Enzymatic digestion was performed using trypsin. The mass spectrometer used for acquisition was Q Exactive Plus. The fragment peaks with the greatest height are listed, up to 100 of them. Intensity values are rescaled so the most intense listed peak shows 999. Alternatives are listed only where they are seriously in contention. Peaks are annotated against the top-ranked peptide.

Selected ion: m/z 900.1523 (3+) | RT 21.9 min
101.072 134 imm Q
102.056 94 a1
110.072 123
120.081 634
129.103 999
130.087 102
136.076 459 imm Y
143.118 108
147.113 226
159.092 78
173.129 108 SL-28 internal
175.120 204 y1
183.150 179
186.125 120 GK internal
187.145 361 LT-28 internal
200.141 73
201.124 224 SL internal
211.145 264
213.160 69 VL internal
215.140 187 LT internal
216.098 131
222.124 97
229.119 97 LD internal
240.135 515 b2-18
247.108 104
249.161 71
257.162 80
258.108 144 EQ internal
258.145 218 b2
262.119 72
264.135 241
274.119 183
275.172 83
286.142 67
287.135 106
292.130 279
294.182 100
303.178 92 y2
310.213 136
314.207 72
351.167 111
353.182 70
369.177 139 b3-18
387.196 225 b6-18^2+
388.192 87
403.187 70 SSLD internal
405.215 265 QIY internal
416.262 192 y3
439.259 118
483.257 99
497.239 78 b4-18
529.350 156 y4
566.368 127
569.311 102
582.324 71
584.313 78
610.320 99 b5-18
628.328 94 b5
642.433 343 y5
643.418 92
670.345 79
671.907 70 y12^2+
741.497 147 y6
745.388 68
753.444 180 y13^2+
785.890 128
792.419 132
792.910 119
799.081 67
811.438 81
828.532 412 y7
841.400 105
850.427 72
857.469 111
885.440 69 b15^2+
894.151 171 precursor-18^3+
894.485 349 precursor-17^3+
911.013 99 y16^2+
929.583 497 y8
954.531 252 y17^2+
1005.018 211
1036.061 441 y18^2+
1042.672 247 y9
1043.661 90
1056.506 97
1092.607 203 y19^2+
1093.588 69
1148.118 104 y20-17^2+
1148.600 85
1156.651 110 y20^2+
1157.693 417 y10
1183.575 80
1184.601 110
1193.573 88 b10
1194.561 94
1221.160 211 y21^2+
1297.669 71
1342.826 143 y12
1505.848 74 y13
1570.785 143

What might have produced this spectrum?
EKEQIYSSLDYGKDLTSVLILQR
Reliability: 0.99

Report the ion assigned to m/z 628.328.
The peak at m/z 628.328 is assigned to b5, which represents the first 5 residues (EKEQI), charge 1+.

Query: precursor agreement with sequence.
Theoretical m/z = 900.1481, thus error = +4.7 ppm.

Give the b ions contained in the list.
b2, b5, b10 and b15.